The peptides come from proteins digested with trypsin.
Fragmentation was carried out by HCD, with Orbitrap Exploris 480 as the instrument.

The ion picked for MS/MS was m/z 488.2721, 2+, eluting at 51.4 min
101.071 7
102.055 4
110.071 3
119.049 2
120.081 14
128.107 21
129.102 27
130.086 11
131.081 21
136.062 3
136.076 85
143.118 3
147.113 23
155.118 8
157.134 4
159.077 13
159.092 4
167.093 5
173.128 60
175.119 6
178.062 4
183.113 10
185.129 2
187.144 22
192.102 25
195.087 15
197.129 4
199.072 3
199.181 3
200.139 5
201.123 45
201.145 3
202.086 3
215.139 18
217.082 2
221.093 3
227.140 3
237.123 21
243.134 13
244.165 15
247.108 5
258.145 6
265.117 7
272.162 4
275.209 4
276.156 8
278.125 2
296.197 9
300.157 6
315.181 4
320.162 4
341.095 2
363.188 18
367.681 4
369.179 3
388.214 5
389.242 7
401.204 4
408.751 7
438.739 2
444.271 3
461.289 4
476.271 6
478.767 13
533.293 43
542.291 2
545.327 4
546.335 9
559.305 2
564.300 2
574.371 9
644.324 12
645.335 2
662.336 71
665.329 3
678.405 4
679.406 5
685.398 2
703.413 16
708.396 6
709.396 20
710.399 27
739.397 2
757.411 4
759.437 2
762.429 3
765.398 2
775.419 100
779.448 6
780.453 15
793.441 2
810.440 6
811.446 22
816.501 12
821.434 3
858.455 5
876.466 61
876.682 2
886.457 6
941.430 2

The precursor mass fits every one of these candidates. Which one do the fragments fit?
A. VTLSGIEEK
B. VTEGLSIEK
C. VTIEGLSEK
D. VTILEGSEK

Option C. b and y ions matched: 8 for A, 9 for B, 11 for C and 9 for D.

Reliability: firm, 99%
Assigned peaks: 147.11 y1; 276.16 y2; 363.19 y3; 476.27 y4; 533.29 y5; 662.34 y6; 775.42 y7; 388.21 y7^2+; 876.47 y8; 438.74 y8^2+; 201.12 b2; 129.10 y1-H2O; 130.09 y1-NH3; 258.15 y2-H2O; 644.32 y6-H2O; 757.41 y7-H2O; 858.46 y8-H2O; 183.11 b2-H2O; 296.20 b3-H2O; 173.13 a2; 187.14 int. TI-CO; 197.13 int. TI-H2O; 199.07 int. SE-H2O; 215.14 int. TI; 217.08 int. SE; 243.13 int. IE; 300.16 int. IEG; 102.06 imm E
Probably co-isolated: SALEIWKK (2+), giving 159.08 b2; 272.16 b3; 275.21 y2; 401.20 b4; 461.29 y3; 574.37 y4; 703.41 y5; 816.50 y6